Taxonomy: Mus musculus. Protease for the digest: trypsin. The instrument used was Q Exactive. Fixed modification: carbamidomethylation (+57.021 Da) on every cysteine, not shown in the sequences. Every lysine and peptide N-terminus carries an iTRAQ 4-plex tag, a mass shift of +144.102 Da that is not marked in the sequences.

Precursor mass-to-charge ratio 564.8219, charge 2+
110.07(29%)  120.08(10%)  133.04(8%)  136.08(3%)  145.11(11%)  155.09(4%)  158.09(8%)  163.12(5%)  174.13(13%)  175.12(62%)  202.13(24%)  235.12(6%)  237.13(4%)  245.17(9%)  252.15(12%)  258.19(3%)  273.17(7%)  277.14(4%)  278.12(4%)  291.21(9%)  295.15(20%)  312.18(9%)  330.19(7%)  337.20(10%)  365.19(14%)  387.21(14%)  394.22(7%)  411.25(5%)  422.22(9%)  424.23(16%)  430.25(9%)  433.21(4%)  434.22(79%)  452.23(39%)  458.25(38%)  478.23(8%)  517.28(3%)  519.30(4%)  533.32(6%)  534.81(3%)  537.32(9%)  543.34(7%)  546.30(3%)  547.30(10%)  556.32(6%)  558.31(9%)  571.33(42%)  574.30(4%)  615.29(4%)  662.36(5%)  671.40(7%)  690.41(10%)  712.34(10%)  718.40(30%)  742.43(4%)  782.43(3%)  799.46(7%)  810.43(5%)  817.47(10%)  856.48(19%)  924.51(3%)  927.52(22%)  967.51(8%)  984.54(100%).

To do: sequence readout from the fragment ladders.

Precursor at m/z 564.8219 and 2+, hence neutral mass 1127.629 Da.

y series, read from the C-terminus, starting from water plus a proton (19.018):
y1 175.12: +156.10 = R
y2 312.18: +137.06 = H
y3 411.25: +99.07 = V
y4 558.31: +147.06 = F
y5 671.40: +113.09 = L/I
y6 742.43: +71.03 = A
y7 799.46: +57.03 = G
y8 856.48: +57.02 = G
y9 927.52: +71.04 = A
Gap from the last y ion to MH+: 201.12 = G with the terminal +144.10

b-ion series, N-terminus onward, starting at 1.007 (a proton):
b1 202.13: +201.12 = G with the terminal +144.10
b2 273.17: +71.04 = A
b3 330.19: +57.02 = G
b4 387.21: +57.02 = G
b5 458.25: +71.04 = A
b6 571.33: +113.08 = L/I
b7 718.40: +147.07 = F
b8 817.47: +99.07 = V
End of the b ladder to MH+ - H2O: 293.16 = a gap that could be H + R

The match is the peptide GAGGALFVHR. Its calculated mass is 1127.632 Da. Note that the steps do not separate L from I.

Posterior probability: 99%
Annotated peaks: [(110.07, "imm H"), (120.08, "imm F"), (145.11, "tag ion"), (158.09, "y1-NH3"), (174.13, "a1"), (175.12, "y1"), (202.13, "b1"), (237.13, "int(VH)"), (245.17, "a2"), (273.17, "b2"), (295.15, "y2-NH3"), (312.18, "y2"), (330.19, "b3"), (387.21, "b4"), (394.22, "y3-NH3"), (411.25, "y3"), (430.25, "a5"), (458.25, "b5"), (543.34, "a6"), (556.32, "precursor-NH3^2+"), (558.31, "y4"), (571.33, "b6"), (671.40, "y5"), (690.41, "a7"), (718.40, "b7"), (742.43, "y6"), (782.43, "y7-NH3"), (799.46, "y7"), (817.47, "b8"), (856.48, "y8"), (927.52, "y9")]